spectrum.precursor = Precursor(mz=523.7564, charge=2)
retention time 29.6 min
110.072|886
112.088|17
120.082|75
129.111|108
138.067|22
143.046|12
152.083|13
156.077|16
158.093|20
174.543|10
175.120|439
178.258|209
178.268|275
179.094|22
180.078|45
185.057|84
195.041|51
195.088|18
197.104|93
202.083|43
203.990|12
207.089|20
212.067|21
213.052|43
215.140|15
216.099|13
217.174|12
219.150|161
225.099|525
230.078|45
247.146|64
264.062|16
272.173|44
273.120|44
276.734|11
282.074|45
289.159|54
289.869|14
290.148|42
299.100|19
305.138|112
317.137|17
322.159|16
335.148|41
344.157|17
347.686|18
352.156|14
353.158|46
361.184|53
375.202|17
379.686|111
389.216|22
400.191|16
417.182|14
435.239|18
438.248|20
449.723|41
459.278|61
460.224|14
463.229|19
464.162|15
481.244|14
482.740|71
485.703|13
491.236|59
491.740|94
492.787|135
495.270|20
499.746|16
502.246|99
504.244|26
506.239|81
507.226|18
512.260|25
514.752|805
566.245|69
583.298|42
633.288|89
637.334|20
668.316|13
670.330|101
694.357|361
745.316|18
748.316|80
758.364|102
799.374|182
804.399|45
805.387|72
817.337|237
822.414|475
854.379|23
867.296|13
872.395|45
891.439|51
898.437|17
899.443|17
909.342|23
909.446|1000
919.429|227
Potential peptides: {"HSQGIYADR": "99%"}
Modifications: none | Precursor error: +4.0 ppm | Share of listed intensity explained: 57% | Protein match: Hypothetical conserved protein (RHE_PC00177, Q2K1M0) | Location: 261-269 | Organism: Rhizobium etli | Precursor neutral mass: 1045.498 Da | Order taken from the database: I5-Y6
Labelled peaks:
  110.072 Imm-H
  112.088 Imm-R-NH3
  158.093 y1-NH3
  175.120 y1
  197.104 a2
  207.089 b2-H2O
  216.099 int. SQ
  225.099 b2
  273.120 y2-NH3
  290.148 y2
  335.148 b3-H2O
  344.157 y3-NH3
  353.158 b3
  361.184 y3
  506.239 b5-NH3
  507.226 y4-NH3
  514.752 p-H2O^2
  637.334 y5
  668.316 b6-H2O
  694.357 y6
  804.399 y7-H2O
  805.387 y7-NH3
  822.414 y7
  854.379 b8-H2O
  872.395 b8
  891.439 y8-H2O
  909.446 y8

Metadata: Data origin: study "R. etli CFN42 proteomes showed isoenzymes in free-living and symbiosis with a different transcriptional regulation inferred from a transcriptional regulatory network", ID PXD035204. Sample source (organism): Rhizobium etli CFN 42. Peptides were generated by digestion with trypsin. Fragmentation by HCD; spectra measured on LTQ.